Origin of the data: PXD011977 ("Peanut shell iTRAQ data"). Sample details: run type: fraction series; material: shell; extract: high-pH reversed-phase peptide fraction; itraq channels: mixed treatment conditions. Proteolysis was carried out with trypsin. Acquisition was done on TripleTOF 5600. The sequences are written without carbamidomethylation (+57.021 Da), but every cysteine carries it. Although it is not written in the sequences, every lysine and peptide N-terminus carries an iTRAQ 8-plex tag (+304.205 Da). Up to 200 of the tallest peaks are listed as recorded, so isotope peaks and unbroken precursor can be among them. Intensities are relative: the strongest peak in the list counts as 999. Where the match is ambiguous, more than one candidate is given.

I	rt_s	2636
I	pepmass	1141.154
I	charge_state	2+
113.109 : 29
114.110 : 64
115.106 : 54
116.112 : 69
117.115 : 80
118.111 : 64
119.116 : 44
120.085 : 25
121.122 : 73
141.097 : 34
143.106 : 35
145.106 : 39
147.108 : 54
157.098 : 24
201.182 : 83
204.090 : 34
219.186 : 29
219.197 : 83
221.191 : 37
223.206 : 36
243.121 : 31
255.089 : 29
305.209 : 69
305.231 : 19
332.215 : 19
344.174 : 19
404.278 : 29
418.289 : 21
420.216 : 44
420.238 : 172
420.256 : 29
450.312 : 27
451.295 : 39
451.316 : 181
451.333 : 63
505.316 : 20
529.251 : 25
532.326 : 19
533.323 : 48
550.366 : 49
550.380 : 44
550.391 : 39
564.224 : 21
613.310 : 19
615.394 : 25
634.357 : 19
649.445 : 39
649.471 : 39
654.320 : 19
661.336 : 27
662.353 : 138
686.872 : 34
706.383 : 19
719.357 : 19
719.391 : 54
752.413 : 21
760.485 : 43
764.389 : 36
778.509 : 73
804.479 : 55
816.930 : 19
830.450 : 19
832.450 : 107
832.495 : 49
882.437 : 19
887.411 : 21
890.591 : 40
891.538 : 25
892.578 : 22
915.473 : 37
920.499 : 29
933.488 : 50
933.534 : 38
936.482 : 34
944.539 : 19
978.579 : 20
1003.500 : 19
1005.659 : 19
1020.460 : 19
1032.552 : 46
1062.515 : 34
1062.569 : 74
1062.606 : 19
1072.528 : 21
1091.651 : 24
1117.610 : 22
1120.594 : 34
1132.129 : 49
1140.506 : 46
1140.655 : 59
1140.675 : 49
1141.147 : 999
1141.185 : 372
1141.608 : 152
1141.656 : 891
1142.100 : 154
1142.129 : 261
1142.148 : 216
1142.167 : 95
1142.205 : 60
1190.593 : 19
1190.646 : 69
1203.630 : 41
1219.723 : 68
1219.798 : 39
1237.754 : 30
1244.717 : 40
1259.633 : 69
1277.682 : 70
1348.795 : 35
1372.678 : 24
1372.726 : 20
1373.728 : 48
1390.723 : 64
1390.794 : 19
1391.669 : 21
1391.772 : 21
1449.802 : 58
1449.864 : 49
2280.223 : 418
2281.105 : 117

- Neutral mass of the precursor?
  2280.293 Da, obtained as 2 × (m/z − 1.00728).

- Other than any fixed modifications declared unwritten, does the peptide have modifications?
  The answer is no.

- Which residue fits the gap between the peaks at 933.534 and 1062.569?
  Subtraction gives 129.035, which matches the residue mass of glutamate (E) (129.043).

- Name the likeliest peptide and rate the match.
  - DLEGLTEGASIIEVVK, very strong

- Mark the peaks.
  prec++ at 1141.147, prec++ isotope at 1141.656, prec++ 2nd isotope at 1142.148, y1 at 451.316, b1 at 420.238, b3 at 662.353, b5 at 832.450, reporter at 117.115, b7 at 1062.569, reporter at 121.122, y4 at 778.509, b10 at 1277.682, cleaved tag at 305.209, b9 at 1190.646, b10-H2O at 1259.633, reporter at 116.112, y9 at 1219.723, reporter at 114.110, reporter at 118.111, b11 at 1390.723, a5 at 804.479, b4 at 719.391, reporter at 115.106, prec-H2O++ at 1132.129, y11 at 1449.864, b2 at 533.323, reporter at 119.116, y4-H2O at 760.485, y3 at 649.445, y2 at 550.391, b6 at 933.534, b6-H2O at 915.473, y10 at 1348.795, reporter at 113.109, a2 at 505.316, b11-H2O at 1372.726, a3 at 634.357

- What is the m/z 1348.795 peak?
  The annotation at m/z 1348.795 is y10, which stands for the last 10 residues (EGASIIEVVK), charge 1+.

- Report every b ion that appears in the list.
  b1, b2, b3, b4, b5, b6, b7, b9, b10 and b11.